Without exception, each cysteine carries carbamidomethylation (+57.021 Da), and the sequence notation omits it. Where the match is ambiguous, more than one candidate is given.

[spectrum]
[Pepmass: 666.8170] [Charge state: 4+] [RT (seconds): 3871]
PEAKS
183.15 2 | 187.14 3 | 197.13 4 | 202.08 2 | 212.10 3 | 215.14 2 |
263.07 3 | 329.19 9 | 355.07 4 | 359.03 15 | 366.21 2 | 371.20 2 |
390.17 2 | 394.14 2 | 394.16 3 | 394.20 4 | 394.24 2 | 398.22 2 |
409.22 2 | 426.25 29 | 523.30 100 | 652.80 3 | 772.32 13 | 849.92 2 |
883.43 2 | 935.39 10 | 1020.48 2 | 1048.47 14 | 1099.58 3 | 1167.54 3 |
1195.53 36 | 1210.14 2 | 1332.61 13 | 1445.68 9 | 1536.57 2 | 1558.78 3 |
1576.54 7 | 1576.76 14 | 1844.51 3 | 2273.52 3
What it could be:
#1 AREGNEDYIFHLLTGYM(+15.99)DPPPGR	strong
PTMs: oxidation on M17
Precursor mass error: -1.9 ppm
Share of listed intensity explained: 77%
Bond coverage: 10 of 22
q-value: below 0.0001
Protein's organism: Schistosoma mansoni
Precursor neutral mass: 2663.239 Da
Order not fixed by the main ion series: A1-D7, T14-D18, P21-R23
Peak annotations: 523.30 -> y5, 1195.53 -> b10, 426.25 -> y4, 1048.47 -> b9, 772.32 -> b7, 1332.61 -> b11, 935.39 -> b8, 1445.68 -> b12, 329.19 -> y3, 197.13 -> int. LT-H2O, 187.14 -> int. LT-CO, 263.07 -> int. M(+15.99)D, 1558.78 -> b13, 1167.54 -> a10, 1020.48 -> a9, 215.14 -> int. LT, 409.22 -> y4-NH3, 398.22 -> int. IFH, 849.92 -> b15-H2O++

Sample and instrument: The sample derives from Schistosoma mansoni. Sample conditions: material: esophageal fragment; time: adult, 45 days after mouse infection. Protease: trypsin.